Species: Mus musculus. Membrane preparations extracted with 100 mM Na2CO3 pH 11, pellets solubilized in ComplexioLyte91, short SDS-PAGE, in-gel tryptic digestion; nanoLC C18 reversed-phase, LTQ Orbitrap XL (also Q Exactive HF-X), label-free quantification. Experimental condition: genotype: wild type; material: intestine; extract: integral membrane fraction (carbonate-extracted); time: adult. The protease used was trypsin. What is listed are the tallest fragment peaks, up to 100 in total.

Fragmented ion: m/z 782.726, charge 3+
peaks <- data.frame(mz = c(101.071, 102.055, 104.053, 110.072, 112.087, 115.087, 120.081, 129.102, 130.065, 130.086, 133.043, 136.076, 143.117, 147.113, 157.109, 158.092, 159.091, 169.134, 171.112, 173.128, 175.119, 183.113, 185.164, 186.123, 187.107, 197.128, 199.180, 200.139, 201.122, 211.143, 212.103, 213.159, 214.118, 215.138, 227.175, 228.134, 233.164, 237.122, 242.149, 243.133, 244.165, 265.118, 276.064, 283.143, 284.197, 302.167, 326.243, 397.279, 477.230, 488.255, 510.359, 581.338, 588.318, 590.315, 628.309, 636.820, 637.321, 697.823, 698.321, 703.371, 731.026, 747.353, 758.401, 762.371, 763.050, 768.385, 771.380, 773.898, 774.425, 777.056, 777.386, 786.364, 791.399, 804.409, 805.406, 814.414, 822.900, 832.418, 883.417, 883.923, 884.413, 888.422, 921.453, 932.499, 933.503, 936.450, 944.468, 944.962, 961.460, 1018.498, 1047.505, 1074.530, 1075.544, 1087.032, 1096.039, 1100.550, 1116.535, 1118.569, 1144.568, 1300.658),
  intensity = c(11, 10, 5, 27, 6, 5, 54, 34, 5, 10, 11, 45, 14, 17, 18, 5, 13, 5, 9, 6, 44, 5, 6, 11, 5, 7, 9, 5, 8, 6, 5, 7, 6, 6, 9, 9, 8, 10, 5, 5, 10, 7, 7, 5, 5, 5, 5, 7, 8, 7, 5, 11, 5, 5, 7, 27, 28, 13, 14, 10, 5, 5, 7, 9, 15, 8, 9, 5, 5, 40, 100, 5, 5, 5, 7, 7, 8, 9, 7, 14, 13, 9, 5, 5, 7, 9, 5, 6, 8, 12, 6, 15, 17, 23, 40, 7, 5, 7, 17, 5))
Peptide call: RPVLDREYQDIEEMIFHR 0.90
Elemental formula: C103H160N30O31S; Matched intensity: 46%; Bond coverage: 7 of 17; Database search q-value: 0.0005; Order taken from the database: R1-D5, R6-D10, M14-I15, F16-H17
Ions assigned: Q immonium (101.071), E immonium (102.055), M immonium (104.053), H immonium (110.072), R-NH3 immonium (112.087), F immonium (120.081), Y immonium (136.076), y1-H2O (157.109), y1-NH3 (158.092), y1 (175.119), b5 (581.338), b10-NH3^2+ (628.309), b10^2+ (636.820), b10^2+ 13C (637.321), y5 (703.371), precursor-NH3^3+ (777.056), precursor-NH3^3+ 13C (777.386), y6-H2O (814.414), y6 (832.418), y13^2+ (883.417), y13^2+ 13C (883.923), b15^2+ (944.468), b15^2+ 13C (944.962), y7 (961.460), y8 (1074.530), y17-NH3^2+ (1087.032)